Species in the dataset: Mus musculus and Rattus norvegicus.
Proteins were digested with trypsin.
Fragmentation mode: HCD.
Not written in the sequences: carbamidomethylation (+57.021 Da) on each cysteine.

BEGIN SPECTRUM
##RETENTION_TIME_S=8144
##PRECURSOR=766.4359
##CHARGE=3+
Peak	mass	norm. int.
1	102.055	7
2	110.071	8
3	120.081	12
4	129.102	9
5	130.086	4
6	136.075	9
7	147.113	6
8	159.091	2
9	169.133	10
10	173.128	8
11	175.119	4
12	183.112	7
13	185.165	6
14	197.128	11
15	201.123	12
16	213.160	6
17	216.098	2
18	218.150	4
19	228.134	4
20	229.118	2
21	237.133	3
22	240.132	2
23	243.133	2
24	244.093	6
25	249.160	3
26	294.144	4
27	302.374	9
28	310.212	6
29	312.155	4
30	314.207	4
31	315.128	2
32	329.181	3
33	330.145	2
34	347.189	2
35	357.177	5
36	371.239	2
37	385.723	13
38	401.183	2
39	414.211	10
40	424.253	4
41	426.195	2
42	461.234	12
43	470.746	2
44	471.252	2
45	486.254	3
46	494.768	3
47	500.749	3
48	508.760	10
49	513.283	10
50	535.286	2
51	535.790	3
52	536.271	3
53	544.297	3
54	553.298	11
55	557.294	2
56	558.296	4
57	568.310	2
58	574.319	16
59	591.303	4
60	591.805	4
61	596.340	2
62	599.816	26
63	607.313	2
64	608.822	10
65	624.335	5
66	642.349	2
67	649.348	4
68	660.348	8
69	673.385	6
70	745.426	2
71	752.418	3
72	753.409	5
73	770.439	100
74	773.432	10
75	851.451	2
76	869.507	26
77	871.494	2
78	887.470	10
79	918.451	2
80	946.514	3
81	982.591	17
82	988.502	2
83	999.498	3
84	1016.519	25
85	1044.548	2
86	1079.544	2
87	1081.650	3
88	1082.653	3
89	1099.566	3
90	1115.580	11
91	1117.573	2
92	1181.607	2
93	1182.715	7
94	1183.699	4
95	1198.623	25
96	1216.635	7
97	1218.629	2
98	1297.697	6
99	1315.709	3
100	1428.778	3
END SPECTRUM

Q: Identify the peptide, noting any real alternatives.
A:
1) YLHVFLNEVTVLVPVLNEAK (99%)

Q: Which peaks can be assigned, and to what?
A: y7 = 770.439; y8 = 869.507; b10-H2O++ = 599.816; b8 = 1016.519; b10-H2O = 1198.623; y9 = 982.591; y5 = 574.319; y7++ = 385.723; F immonium = 120.081; y2-NH3 = 201.123; y4 = 461.234; b9 = 1115.580; int PVLNE = 553.298; int VP = 197.128; b6 = 773.432; b3 = 414.211; b10++ = 608.822; b7 = 887.470; b4 = 513.283; b8++ = 508.760; int VP-CO = 169.133; Y immonium = 136.075; y1-H2O = 129.102; H immonium = 110.071; b5 = 660.348; b10 = 1216.635; E immonium = 102.055; y11 = 1182.715; b11-H2O = 1297.697; int VL-CO = 185.165; int LVP = 310.212; int VL = 213.160; int NE = 244.093; y1 = 147.113; y6 = 673.385; int PVLNEA = 624.335; int LNE = 357.177; y7-NH3 = 753.409; int LN = 228.134; y11 iso1 = 1183.699; y2 = 218.150; int PVLN = 424.253; b11-H2O++ = 649.348; y1-NH3 = 130.086; b9++ = 558.296; int TVL = 314.207; b12 = 1428.778; y7-H2O = 752.418; y10 iso1 = 1082.653; y10 = 1081.650; b11 = 1315.709; y3-H2O = 329.181; a2 = 249.160; int HV = 237.133; b8-NH3 = 999.498; int EV = 229.118; int NE-CO = 216.098; y3 = 347.189; y5-NH3 = 557.294; int NEA = 315.128

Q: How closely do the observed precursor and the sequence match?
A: Using the theoretical m/z of 766.4350, one obtains an error of +1.2 ppm.

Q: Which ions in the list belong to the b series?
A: b3, b4, b5, b6, b7, b8, b9, b10, b11 and b12.

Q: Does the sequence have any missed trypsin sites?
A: Missed cleavages: none.